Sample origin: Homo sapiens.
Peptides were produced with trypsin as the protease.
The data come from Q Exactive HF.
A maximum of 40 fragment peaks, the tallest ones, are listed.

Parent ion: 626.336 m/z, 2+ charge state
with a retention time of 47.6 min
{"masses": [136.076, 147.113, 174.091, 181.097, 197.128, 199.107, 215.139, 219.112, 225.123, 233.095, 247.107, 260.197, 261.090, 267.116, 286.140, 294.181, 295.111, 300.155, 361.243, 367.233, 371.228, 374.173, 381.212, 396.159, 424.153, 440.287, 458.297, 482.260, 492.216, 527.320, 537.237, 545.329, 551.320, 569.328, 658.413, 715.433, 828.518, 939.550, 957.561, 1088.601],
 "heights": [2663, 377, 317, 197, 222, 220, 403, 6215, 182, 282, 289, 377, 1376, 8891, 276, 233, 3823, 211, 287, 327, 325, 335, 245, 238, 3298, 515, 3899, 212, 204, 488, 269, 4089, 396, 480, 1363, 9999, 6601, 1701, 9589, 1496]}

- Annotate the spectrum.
  147.113 → y1 +K
260.197 → y2 +I
361.243 → y3 +T
458.297 → y4 +P
545.329 → y5 +S
658.413 → y6 +I
715.433 → y7 +G
828.518 → y8 +L
957.561 → y9 +E
1088.601 → y10 +M
295.111 → b2 +YM
424.153 → b3 +E
537.237 → b4 +L
440.287 → y4-H2O
527.320 → y5-H2O
939.550 → y9-H2O
267.116 → a2
396.159 → a3
181.097 → internal-PT-H2O
197.128 → internal-TI-H2O
199.107 → internal-PT
215.139 → internal-TI
233.095 → internal-ME-CO
261.090 → internal-ME
286.140 → internal-SPT
300.155 → internal-ELG
371.228 → internal-LGIS
374.173 → internal-MEL
136.076 → imm. Y

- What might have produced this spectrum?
  * YMELGISPTIK [99%]

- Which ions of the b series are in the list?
  b2, b3 and b4.

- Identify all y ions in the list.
  y1, y2, y3, y4, y5, y6, y7, y8, y9 and y10.